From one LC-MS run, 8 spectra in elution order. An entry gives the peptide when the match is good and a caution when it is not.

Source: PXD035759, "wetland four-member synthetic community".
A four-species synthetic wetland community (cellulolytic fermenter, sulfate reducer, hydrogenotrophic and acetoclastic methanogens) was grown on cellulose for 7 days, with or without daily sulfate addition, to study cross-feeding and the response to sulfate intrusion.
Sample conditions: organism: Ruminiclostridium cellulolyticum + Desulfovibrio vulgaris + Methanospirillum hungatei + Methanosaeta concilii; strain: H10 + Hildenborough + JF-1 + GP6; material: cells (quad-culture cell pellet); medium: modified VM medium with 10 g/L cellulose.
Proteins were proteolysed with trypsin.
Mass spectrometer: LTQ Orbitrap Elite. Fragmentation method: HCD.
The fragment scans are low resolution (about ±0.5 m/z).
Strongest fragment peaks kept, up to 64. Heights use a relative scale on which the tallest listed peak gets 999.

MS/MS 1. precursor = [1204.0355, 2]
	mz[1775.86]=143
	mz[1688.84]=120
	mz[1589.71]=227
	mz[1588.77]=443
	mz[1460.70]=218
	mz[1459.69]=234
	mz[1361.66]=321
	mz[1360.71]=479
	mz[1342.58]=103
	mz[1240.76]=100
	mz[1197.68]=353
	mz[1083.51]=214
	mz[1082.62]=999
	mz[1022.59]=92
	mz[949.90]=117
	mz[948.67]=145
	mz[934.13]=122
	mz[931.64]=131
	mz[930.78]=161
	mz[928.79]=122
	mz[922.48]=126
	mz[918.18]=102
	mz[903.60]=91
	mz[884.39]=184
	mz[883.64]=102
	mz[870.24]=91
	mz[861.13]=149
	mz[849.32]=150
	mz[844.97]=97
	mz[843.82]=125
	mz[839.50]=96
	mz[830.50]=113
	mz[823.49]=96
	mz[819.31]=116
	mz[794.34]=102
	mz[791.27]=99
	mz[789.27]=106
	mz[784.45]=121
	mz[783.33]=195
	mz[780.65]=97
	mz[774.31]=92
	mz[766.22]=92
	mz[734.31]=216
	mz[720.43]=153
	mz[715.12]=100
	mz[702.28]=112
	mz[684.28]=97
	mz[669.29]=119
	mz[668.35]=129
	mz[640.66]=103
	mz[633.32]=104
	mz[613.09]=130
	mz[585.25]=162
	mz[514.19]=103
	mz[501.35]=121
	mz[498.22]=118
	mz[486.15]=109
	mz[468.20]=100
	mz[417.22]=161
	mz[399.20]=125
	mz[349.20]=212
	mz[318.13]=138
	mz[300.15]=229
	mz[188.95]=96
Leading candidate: STEVSESVEVYDPTTDTW(diox)TTK (0.85)
Modified residues: dioxidation on W18; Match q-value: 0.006; Organism: Ruminiclostridium cellulolyticum
Annotated peaks:
	mz[1775.86]=143 (unknown)
	mz[1688.84]=120 (unknown)
	mz[1589.71]=227 (y13 13C)
	mz[1588.77]=443 (y13)
	mz[1460.70]=218 (y12 13C)
	mz[1459.69]=234 (y12)
	mz[1361.66]=321 (y11 13C)
	mz[1360.71]=479 (y11)
	mz[1342.58]=103 (y11-H2O)
	mz[1240.76]=100 (unknown)
	mz[1197.68]=353 (y10)
	mz[1083.51]=214 (y9 13C)
	mz[1082.62]=999 (y9)
	mz[1022.59]=92 (unknown)
	mz[949.90]=117 (unknown)
	mz[948.67]=145 (b9)
	mz[934.13]=122 (unknown)
	mz[931.64]=131 (unknown)
	mz[930.78]=161 (unknown)
	mz[928.79]=122 (unknown)
	mz[922.48]=126 (unknown)
	mz[918.18]=102 (unknown)
	mz[903.60]=91 (unknown)
	mz[884.39]=184 (y7)
	mz[883.64]=102 (unknown)
	mz[870.24]=91 (unknown)
	mz[861.13]=149 (unknown)
	mz[849.32]=150 (unknown)
	mz[844.97]=97 (unknown)
	mz[843.82]=125 (unknown)
	mz[839.50]=96 (unknown)
	mz[830.50]=113 (unknown)
	mz[823.49]=96 (unknown)
	mz[819.31]=116 (b8)
	mz[794.34]=102 (unknown)
	mz[791.27]=99 (unknown)
	mz[789.27]=106 (unknown)
	mz[784.45]=121 (y6 13C)
	mz[783.33]=195 (y6)
	mz[780.65]=97 (unknown)
	mz[774.31]=92 (unknown)
	mz[766.22]=92 (unknown)
	mz[734.31]=216 (unknown)
	mz[720.43]=153 (b7)
	mz[715.12]=100 (unknown)
	mz[702.28]=112 (b7-H2O)
	mz[684.28]=97 (unknown)
	mz[669.29]=119 (unknown)
	mz[668.35]=129 (y5)
	mz[640.66]=103 (unknown)
	mz[633.32]=104 (b6)
	mz[613.09]=130 (unknown)
	mz[585.25]=162 (unknown)
	mz[514.19]=103 (unknown)
	mz[501.35]=121 (unknown)
	mz[498.22]=118 (unknown)
	mz[486.15]=109 (b5-H2O)
	mz[468.20]=100 (unknown)
	mz[417.22]=161 (b4)
	mz[399.20]=125 (b4-H2O)
	mz[349.20]=212 (y3)
	mz[318.13]=138 (b3)
	mz[300.15]=229 (b3-H2O)
	mz[188.95]=96 (b2)

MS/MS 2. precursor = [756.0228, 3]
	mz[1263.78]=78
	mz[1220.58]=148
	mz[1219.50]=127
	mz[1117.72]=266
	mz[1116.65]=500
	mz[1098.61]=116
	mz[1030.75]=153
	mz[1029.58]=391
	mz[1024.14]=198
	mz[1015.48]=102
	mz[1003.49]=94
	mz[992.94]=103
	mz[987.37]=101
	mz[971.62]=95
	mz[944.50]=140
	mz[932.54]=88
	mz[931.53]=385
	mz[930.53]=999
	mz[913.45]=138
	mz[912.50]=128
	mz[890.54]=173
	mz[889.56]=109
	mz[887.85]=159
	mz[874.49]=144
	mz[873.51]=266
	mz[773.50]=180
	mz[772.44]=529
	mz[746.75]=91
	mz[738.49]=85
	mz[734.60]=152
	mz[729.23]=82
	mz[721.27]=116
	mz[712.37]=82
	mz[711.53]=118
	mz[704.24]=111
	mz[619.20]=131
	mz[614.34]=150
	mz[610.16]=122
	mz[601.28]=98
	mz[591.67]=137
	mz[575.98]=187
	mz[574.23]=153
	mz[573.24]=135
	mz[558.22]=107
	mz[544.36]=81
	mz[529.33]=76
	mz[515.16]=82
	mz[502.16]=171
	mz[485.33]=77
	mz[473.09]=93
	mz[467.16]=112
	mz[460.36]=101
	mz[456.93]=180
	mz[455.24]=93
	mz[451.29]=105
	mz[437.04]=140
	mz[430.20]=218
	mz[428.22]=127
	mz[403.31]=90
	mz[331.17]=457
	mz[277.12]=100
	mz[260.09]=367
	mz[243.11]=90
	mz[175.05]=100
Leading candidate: MQAVSSNGNNFSVGTGTYYIR (0.99)
Modified residues: none; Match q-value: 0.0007; Organism: Ruminiclostridium cellulolyticum
Annotated peaks:
	mz[1263.78]=78 (y11)
	mz[1220.58]=148 (unknown)
	mz[1219.50]=127 (unknown)
	mz[1117.72]=266 (y10 13C)
	mz[1116.65]=500 (y10)
	mz[1098.61]=116 (y10-H2O)
	mz[1030.75]=153 (y9 13C)
	mz[1029.58]=391 (y9)
	mz[1024.14]=198 (unknown)
	mz[1015.48]=102 (unknown)
	mz[1003.49]=94 (b10)
	mz[992.94]=103 (unknown)
	mz[987.37]=101 (unknown)
	mz[971.62]=95 (unknown)
	mz[944.50]=140 (unknown)
	mz[932.54]=88 (unknown)
	mz[931.53]=385 (y8 13C)
	mz[930.53]=999 (y8)
	mz[913.45]=138 (y8-NH3)
	mz[912.50]=128 (y8-H2O)
	mz[890.54]=173 (unknown)
	mz[889.56]=109 (b9)
	mz[887.85]=159 (unknown)
	mz[874.49]=144 (y7 13C)
	mz[873.51]=266 (y7)
	mz[773.50]=180 (y6 13C)
	mz[772.44]=529 (y6)
	mz[746.75]=91 (y13(2+))
	mz[738.49]=85 (unknown)
	mz[734.60]=152 (unknown)
	mz[729.23]=82 (unknown)
	mz[721.27]=116 (unknown)
	mz[712.37]=82 (unknown)
	mz[711.53]=118 (unknown)
	mz[704.24]=111 (unknown)
	mz[619.20]=131 (unknown)
	mz[614.34]=150 (y4)
	mz[610.16]=122 (unknown)
	mz[601.28]=98 (unknown)
	mz[591.67]=137 (unknown)
	mz[575.98]=187 (b11(2+))
	mz[574.23]=153 (unknown)
	mz[573.24]=135 (unknown)
	mz[558.22]=107 (unknown)
	mz[544.36]=81 (unknown)
	mz[529.33]=76 (unknown)
	mz[515.16]=82 (unknown)
	mz[502.16]=171 (b10(2+))
	mz[485.33]=77 (unknown)
	mz[473.09]=93 (unknown)
	mz[467.16]=112 (unknown)
	mz[460.36]=101 (unknown)
	mz[456.93]=180 (unknown)
	mz[455.24]=93 (unknown)
	mz[451.29]=105 (y3)
	mz[437.04]=140 (unknown)
	mz[430.20]=218 (b4)
	mz[428.22]=127 (unknown)
	mz[403.31]=90 (unknown)
	mz[331.17]=457 (b3)
	mz[277.12]=100 (unknown)
	mz[260.09]=367 (b2)
	mz[243.11]=90 (b2-NH3)
	mz[175.05]=100 (y1)

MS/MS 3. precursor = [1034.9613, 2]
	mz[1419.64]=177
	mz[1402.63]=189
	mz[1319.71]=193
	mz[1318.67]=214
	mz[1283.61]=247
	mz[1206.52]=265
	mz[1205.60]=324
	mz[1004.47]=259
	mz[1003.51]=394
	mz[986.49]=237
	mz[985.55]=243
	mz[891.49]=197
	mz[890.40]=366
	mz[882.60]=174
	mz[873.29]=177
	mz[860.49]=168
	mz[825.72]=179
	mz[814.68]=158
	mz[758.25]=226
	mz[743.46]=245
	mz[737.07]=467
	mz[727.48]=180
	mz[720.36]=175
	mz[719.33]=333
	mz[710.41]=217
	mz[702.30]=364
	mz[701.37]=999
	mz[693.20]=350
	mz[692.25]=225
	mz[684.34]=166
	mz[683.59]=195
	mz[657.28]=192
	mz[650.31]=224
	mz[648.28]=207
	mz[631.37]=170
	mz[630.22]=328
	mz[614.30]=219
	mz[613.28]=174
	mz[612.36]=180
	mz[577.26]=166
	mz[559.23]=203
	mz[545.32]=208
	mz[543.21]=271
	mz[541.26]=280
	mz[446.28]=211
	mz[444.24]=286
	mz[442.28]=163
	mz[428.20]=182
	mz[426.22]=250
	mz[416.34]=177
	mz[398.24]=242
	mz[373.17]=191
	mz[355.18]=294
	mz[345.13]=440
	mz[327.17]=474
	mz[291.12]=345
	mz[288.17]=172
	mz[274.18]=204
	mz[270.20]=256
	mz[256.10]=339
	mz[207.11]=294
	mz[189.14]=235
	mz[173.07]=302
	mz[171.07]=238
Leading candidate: TGTSDDAAGNLSDLTAGDTVST (0.90)
Modified residues: none; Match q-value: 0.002; Organism: Ruminiclostridium cellulolyticum
Annotated peaks:
	mz[1419.64]=177 (b15)
	mz[1402.63]=189 (b15-NH3)
	mz[1319.71]=193 (b14 13C)
	mz[1318.67]=214 (b14)
	mz[1283.61]=247 (unknown)
	mz[1206.52]=265 (b13 13C)
	mz[1205.60]=324 (b13)
	mz[1004.47]=259 (b11 13C)
	mz[1003.51]=394 (b11)
	mz[986.49]=237 (unknown)
	mz[985.55]=243 (b11-H2O)
	mz[891.49]=197 (b10 13C)
	mz[890.40]=366 (b10)
	mz[882.60]=174 (unknown)
	mz[873.29]=177 (b10-NH3)
	mz[860.49]=168 (unknown)
	mz[825.72]=179 (unknown)
	mz[814.68]=158 (unknown)
	mz[758.25]=226 (b9-H2O)
	mz[743.46]=245 (unknown)
	mz[737.07]=467 (unknown)
	mz[727.48]=180 (unknown)
	mz[720.36]=175 (b8 13C)
	mz[719.33]=333 (b8)
	mz[710.41]=217 (unknown)
	mz[702.30]=364 (b8-H2O 13C)
	mz[701.37]=999 (b8-H2O)
	mz[693.20]=350 (unknown)
	mz[692.25]=225 (unknown)
	mz[684.34]=166 (unknown)
	mz[683.59]=195 (unknown)
	mz[657.28]=192 (unknown)
	mz[650.31]=224 (y7)
	mz[648.28]=207 (b7)
	mz[631.37]=170 (b7-H2O 13C)
	mz[630.22]=328 (b7-H2O)
	mz[614.30]=219 (unknown)
	mz[613.28]=174 (unknown)
	mz[612.36]=180 (unknown)
	mz[577.26]=166 (b6)
	mz[559.23]=203 (b6-H2O)
	mz[545.32]=208 (unknown)
	mz[543.21]=271 (unknown)
	mz[541.26]=280 (unknown)
	mz[446.28]=211 (unknown)
	mz[444.24]=286 (b5-H2O)
	mz[442.28]=163 (unknown)
	mz[428.20]=182 (unknown)
	mz[426.22]=250 (unknown)
	mz[416.34]=177 (unknown)
	mz[398.24]=242 (unknown)
	mz[373.17]=191 (unknown)
	mz[355.18]=294 (unknown)
	mz[345.13]=440 (unknown)
	mz[327.17]=474 (unknown)
	mz[291.12]=345 (unknown)
	mz[288.17]=172 (y3-H2O)
	mz[274.18]=204 (unknown)
	mz[270.20]=256 (unknown)
	mz[256.10]=339 (unknown)
	mz[207.11]=294 (y2)
	mz[189.14]=235 (y2-H2O)
	mz[173.07]=302 (unknown)
	mz[171.07]=238 (unknown)

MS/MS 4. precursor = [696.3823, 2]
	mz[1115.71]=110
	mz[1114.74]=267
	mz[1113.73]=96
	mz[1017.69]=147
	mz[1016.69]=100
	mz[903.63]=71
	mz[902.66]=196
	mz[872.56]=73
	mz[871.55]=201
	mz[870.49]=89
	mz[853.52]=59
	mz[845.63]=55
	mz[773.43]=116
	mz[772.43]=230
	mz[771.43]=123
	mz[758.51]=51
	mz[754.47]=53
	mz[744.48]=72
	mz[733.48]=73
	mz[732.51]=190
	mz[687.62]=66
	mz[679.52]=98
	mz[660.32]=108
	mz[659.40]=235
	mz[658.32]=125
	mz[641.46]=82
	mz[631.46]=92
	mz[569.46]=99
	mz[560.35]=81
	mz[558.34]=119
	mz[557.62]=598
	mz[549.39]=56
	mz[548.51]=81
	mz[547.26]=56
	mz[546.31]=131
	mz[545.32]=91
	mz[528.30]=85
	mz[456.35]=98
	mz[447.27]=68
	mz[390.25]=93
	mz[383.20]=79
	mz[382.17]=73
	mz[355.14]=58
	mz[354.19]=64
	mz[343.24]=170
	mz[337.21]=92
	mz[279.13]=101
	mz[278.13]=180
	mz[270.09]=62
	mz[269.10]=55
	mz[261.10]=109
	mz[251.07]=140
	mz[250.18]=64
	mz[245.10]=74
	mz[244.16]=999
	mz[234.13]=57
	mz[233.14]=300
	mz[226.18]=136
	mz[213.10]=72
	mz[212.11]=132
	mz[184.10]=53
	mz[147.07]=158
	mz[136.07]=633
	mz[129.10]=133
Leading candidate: YNPN(deam)GLYIIVPK (0.95)
Modified residues: deamidation on N4; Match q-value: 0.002; Organism: Ruminiclostridium cellulolyticum
Annotated peaks:
	mz[1115.71]=110 (y10 13C)
	mz[1114.74]=267 (y10)
	mz[1113.73]=96 (unknown)
	mz[1017.69]=147 (y9)
	mz[1016.69]=100 (unknown)
	mz[903.63]=71 (y8 13C)
	mz[902.66]=196 (y8)
	mz[872.56]=73 (unknown)
	mz[871.55]=201 (unknown)
	mz[870.49]=89 (unknown)
	mz[853.52]=59 (unknown)
	mz[845.63]=55 (y7)
	mz[773.43]=116 (unknown)
	mz[772.43]=230 (unknown)
	mz[771.43]=123 (unknown)
	mz[758.51]=51 (unknown)
	mz[754.47]=53 (unknown)
	mz[744.48]=72 (unknown)
	mz[733.48]=73 (y6 13C)
	mz[732.51]=190 (y6)
	mz[687.62]=66 (precursor-H2O(2+))
	mz[679.52]=98 (unknown)
	mz[660.32]=108 (unknown)
	mz[659.40]=235 (unknown)
	mz[658.32]=125 (unknown)
	mz[641.46]=82 (unknown)
	mz[631.46]=92 (unknown)
	mz[569.46]=99 (y5)
	mz[560.35]=81 (unknown)
	mz[558.34]=119 (unknown)
	mz[557.62]=598 (y10(2+))
	mz[549.39]=56 (unknown)
	mz[548.51]=81 (unknown)
	mz[547.26]=56 (b5)
	mz[546.31]=131 (unknown)
	mz[545.32]=91 (unknown)
	mz[528.30]=85 (unknown)
	mz[456.35]=98 (y4)
	mz[447.27]=68 (unknown)
	mz[390.25]=93 (unknown)
	mz[383.20]=79 (unknown)
	mz[382.17]=73 (unknown)
	mz[355.14]=58 (unknown)
	mz[354.19]=64 (unknown)
	mz[343.24]=170 (y3)
	mz[337.21]=92 (unknown)
	mz[279.13]=101 (unknown)
	mz[278.13]=180 (b2)
	mz[270.09]=62 (unknown)
	mz[269.10]=55 (unknown)
	mz[261.10]=109 (b2-NH3)
	mz[251.07]=140 (unknown)
	mz[250.18]=64 (a2)
	mz[245.10]=74 (unknown)
	mz[244.16]=999 (y2)
	mz[234.13]=57 (unknown)
	mz[233.14]=300 (unknown)
	mz[226.18]=136 (y2-H2O)
	mz[213.10]=72 (unknown)
	mz[212.11]=132 (unknown)
	mz[184.10]=53 (unknown)
	mz[147.07]=158 (y1)
	mz[136.07]=633 (unknown)
	mz[129.10]=133 (y1-H2O)

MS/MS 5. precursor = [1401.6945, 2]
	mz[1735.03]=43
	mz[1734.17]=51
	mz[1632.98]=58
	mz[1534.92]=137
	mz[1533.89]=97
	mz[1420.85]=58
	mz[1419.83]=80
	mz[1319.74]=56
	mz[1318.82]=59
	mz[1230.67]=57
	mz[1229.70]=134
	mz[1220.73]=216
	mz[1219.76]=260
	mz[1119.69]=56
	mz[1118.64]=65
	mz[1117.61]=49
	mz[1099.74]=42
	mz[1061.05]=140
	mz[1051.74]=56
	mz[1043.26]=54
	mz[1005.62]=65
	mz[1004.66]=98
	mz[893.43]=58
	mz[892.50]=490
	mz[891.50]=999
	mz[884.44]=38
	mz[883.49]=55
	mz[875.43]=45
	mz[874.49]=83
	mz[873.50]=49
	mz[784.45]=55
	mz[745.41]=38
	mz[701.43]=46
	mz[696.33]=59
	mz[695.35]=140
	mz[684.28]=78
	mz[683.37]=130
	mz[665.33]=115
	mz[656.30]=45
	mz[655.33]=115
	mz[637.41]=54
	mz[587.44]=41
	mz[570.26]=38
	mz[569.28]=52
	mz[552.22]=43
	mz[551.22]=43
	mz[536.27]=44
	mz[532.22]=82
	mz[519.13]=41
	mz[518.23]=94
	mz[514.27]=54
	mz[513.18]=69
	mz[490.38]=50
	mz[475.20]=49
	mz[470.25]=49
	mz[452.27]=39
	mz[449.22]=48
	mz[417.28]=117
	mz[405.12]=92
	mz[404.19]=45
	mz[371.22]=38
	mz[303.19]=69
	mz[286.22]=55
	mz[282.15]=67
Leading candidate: FSYDGLPTTSTVNTVTNIPVYDNGVK (0.99)
Modified residues: none; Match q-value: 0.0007; Organism: Ruminiclostridium cellulolyticum
Annotated peaks:
	mz[1735.03]=43 (unknown)
	mz[1734.17]=51 (unknown)
	mz[1632.98]=58 (y15)
	mz[1534.92]=137 (unknown)
	mz[1533.89]=97 (y14)
	mz[1420.85]=58 (y13 13C)
	mz[1419.83]=80 (y13)
	mz[1319.74]=56 (y12 13C)
	mz[1318.82]=59 (y12)
	mz[1230.67]=57 (unknown)
	mz[1229.70]=134 (unknown)
	mz[1220.73]=216 (y11 13C)
	mz[1219.76]=260 (y11)
	mz[1119.69]=56 (y10 13C)
	mz[1118.64]=65 (y10)
	mz[1117.61]=49 (unknown)
	mz[1099.74]=42 (unknown)
	mz[1061.05]=140 (unknown)
	mz[1051.74]=56 (unknown)
	mz[1043.26]=54 (unknown)
	mz[1005.62]=65 (y9 13C)
	mz[1004.66]=98 (y9)
	mz[893.43]=58 (unknown)
	mz[892.50]=490 (y8 13C)
	mz[891.50]=999 (y8)
	mz[884.44]=38 (unknown)
	mz[883.49]=55 (unknown)
	mz[875.43]=45 (y8-NH3 13C)
	mz[874.49]=83 (y8-NH3)
	mz[873.50]=49 (y8-H2O)
	mz[784.45]=55 (unknown)
	mz[745.41]=38 (unknown)
	mz[701.43]=46 (y13-H2O(2+))
	mz[696.33]=59 (y6 13C)
	mz[695.35]=140 (y6)
	mz[684.28]=78 (unknown)
	mz[683.37]=130 (b6)
	mz[665.33]=115 (b6-H2O)
	mz[656.30]=45 (unknown)
	mz[655.33]=115 (a6)
	mz[637.41]=54 (unknown)
	mz[587.44]=41 (unknown)
	mz[570.26]=38 (b5)
	mz[569.28]=52 (unknown)
	mz[552.22]=43 (unknown)
	mz[551.22]=43 (unknown)
	mz[536.27]=44 (unknown)
	mz[532.22]=82 (y5)
	mz[519.13]=41 (unknown)
	mz[518.23]=94 (unknown)
	mz[514.27]=54 (unknown)
	mz[513.18]=69 (b4)
	mz[490.38]=50 (unknown)
	mz[475.20]=49 (unknown)
	mz[470.25]=49 (unknown)
	mz[452.27]=39 (unknown)
	mz[449.22]=48 (unknown)
	mz[417.28]=117 (y4)
	mz[405.12]=92 (unknown)
	mz[404.19]=45 (unknown)
	mz[371.22]=38 (unknown)
	mz[303.19]=69 (y3)
	mz[286.22]=55 (y3-NH3)
	mz[282.15]=67 (unknown)

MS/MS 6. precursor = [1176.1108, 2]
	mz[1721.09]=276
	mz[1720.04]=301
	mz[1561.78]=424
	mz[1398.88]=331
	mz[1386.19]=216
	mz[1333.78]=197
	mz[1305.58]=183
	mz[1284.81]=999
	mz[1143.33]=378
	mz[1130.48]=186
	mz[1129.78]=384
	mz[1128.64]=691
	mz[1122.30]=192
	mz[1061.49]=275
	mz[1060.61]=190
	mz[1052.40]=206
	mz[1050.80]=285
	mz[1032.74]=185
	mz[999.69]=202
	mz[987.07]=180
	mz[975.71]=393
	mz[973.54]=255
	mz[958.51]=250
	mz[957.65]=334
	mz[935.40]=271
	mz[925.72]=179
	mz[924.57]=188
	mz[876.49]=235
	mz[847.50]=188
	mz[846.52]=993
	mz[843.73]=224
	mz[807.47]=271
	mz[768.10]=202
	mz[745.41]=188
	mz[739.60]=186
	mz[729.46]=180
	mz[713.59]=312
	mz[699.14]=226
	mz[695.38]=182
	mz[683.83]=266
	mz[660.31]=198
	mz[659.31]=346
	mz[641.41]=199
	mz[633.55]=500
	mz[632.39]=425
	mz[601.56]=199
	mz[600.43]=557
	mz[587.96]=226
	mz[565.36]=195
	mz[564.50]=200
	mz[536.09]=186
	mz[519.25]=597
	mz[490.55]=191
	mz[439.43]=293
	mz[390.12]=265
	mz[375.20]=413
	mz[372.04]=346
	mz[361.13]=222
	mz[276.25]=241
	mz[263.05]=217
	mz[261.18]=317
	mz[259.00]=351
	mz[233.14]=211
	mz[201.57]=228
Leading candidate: FIEEIGTYNPIVEPVQFKID (0.99)
Modified residues: none; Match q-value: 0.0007; Organism: Ruminiclostridium cellulolyticum
Annotated peaks:
	mz[1721.09]=276 (y15 13C)
	mz[1720.04]=301 (y15)
	mz[1561.78]=424 (y13)
	mz[1398.88]=331 (y12)
	mz[1386.19]=216 (unknown)
	mz[1333.78]=197 (unknown)
	mz[1305.58]=183 (unknown)
	mz[1284.81]=999 (y11)
	mz[1143.33]=378 (unknown)
	mz[1130.48]=186 (unknown)
	mz[1129.78]=384 (unknown)
	mz[1128.64]=691 (unknown)
	mz[1122.30]=192 (unknown)
	mz[1061.49]=275 (unknown)
	mz[1060.61]=190 (unknown)
	mz[1052.40]=206 (unknown)
	mz[1050.80]=285 (unknown)
	mz[1032.74]=185 (unknown)
	mz[999.69]=202 (unknown)
	mz[987.07]=180 (unknown)
	mz[975.71]=393 (y8)
	mz[973.54]=255 (unknown)
	mz[958.51]=250 (unknown)
	mz[957.65]=334 (unknown)
	mz[935.40]=271 (b8-H2O)
	mz[925.72]=179 (unknown)
	mz[924.57]=188 (unknown)
	mz[876.49]=235 (unknown)
	mz[847.50]=188 (y7 13C)
	mz[846.52]=993 (y7)
	mz[843.73]=224 (unknown)
	mz[807.47]=271 (unknown)
	mz[768.10]=202 (unknown)
	mz[745.41]=188 (unknown)
	mz[739.60]=186 (unknown)
	mz[729.46]=180 (unknown)
	mz[713.59]=312 (unknown)
	mz[699.14]=226 (unknown)
	mz[695.38]=182 (unknown)
	mz[683.83]=266 (unknown)
	mz[660.31]=198 (unknown)
	mz[659.31]=346 (unknown)
	mz[641.41]=199 (unknown)
	mz[633.55]=500 (unknown)
	mz[632.39]=425 (b5)
	mz[601.56]=199 (unknown)
	mz[600.43]=557 (unknown)
	mz[587.96]=226 (unknown)
	mz[565.36]=195 (unknown)
	mz[564.50]=200 (unknown)
	mz[536.09]=186 (unknown)
	mz[519.25]=597 (b4)
	mz[490.55]=191 (unknown)
	mz[439.43]=293 (unknown)
	mz[390.12]=265 (b3)
	mz[375.20]=413 (y3)
	mz[372.04]=346 (unknown)
	mz[361.13]=222 (unknown)
	mz[276.25]=241 (unknown)
	mz[263.05]=217 (unknown)
	mz[261.18]=317 (b2)
	mz[259.00]=351 (unknown)
	mz[233.14]=211 (a2)
	mz[201.57]=228 (unknown)

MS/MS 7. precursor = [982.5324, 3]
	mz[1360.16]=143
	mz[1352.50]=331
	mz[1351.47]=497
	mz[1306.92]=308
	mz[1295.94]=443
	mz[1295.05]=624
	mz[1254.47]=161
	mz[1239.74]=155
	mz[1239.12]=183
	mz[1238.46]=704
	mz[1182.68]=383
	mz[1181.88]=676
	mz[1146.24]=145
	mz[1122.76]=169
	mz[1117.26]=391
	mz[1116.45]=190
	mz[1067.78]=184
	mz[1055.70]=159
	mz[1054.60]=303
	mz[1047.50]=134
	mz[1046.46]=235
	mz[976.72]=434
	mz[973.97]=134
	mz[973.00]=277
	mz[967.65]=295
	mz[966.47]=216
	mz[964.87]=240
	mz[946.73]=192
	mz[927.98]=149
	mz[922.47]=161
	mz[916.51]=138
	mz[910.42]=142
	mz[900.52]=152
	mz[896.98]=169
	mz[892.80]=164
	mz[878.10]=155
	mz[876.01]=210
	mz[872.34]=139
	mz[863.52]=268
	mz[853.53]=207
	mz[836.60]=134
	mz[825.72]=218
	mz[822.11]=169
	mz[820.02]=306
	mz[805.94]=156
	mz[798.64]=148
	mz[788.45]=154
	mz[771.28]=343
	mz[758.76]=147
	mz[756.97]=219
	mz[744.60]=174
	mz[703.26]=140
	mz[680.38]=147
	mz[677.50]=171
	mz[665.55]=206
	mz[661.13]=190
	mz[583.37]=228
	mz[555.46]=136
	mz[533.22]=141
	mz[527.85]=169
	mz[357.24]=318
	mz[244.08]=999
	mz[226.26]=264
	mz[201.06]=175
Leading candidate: unknown

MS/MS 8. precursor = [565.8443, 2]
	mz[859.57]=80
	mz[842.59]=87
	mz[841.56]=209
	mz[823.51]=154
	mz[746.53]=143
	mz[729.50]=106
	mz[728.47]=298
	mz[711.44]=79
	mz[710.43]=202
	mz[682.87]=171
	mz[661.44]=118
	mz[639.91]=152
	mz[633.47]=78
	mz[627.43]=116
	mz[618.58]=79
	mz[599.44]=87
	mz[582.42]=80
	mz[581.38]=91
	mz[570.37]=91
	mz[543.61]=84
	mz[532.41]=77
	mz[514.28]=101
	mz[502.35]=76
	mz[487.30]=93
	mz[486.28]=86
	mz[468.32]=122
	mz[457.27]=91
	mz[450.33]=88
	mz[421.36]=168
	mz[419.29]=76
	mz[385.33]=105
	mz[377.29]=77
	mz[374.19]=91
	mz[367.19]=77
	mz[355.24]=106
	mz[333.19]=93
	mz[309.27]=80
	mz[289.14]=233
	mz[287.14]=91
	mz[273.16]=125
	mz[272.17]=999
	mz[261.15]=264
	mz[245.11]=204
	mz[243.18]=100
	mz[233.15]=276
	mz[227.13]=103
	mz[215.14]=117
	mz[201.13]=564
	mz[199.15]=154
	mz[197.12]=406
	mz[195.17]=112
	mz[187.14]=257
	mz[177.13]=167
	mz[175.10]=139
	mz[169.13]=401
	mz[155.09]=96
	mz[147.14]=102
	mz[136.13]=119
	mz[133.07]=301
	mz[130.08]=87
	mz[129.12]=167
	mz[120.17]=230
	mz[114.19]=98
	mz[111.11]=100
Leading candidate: FLLGTITLPVG (0.99)
Modified residues: none; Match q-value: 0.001; Organism: Ruminiclostridium cellulolyticum
Annotated peaks:
	mz[859.57]=80 (b8)
	mz[842.59]=87 (b8-H2O 13C)
	mz[841.56]=209 (b8-H2O)
	mz[823.51]=154 (unknown)
	mz[746.53]=143 (b7)
	mz[729.50]=106 (b7-H2O 13C)
	mz[728.47]=298 (b7-H2O)
	mz[711.44]=79 (unknown)
	mz[710.43]=202 (unknown)
	mz[682.87]=171 (unknown)
	mz[661.44]=118 (unknown)
	mz[639.91]=152 (unknown)
	mz[633.47]=78 (unknown)
	mz[627.43]=116 (b6-H2O)
	mz[618.58]=79 (unknown)
	mz[599.44]=87 (y6)
	mz[582.42]=80 (unknown)
	mz[581.38]=91 (y6-H2O)
	mz[570.37]=91 (unknown)
	mz[543.61]=84 (unknown)
	mz[532.41]=77 (b5)
	mz[514.28]=101 (b5-H2O)
	mz[502.35]=76 (unknown)
	mz[487.30]=93 (unknown)
	mz[486.28]=86 (y5)
	mz[468.32]=122 (y5-H2O)
	mz[457.27]=91 (unknown)
	mz[450.33]=88 (unknown)
	mz[421.36]=168 (unknown)
	mz[419.29]=76 (unknown)
	mz[385.33]=105 (y4)
	mz[377.29]=77 (unknown)
	mz[374.19]=91 (b3)
	mz[367.19]=77 (y4-H2O)
	mz[355.24]=106 (unknown)
	mz[333.19]=93 (unknown)
	mz[309.27]=80 (unknown)
	mz[289.14]=233 (unknown)
	mz[287.14]=91 (unknown)
	mz[273.16]=125 (unknown)
	mz[272.17]=999 (y3)
	mz[261.15]=264 (b2)
	mz[245.11]=204 (unknown)
	mz[243.18]=100 (b2-H2O)
	mz[233.15]=276 (a2)
	mz[227.13]=103 (unknown)
	mz[215.14]=117 (unknown)
	mz[201.13]=564 (unknown)
	mz[199.15]=154 (unknown)
	mz[197.12]=406 (unknown)
	mz[195.17]=112 (unknown)
	mz[187.14]=257 (unknown)
	mz[177.13]=167 (unknown)
	mz[175.10]=139 (y2)
	mz[169.13]=401 (unknown)
	mz[155.09]=96 (unknown)
	mz[147.14]=102 (unknown)
	mz[136.13]=119 (unknown)
	mz[133.07]=301 (unknown)
	mz[130.08]=87 (unknown)
	mz[129.12]=167 (unknown)
	mz[120.17]=230 (unknown)
	mz[114.19]=98 (unknown)
	mz[111.11]=100 (unknown)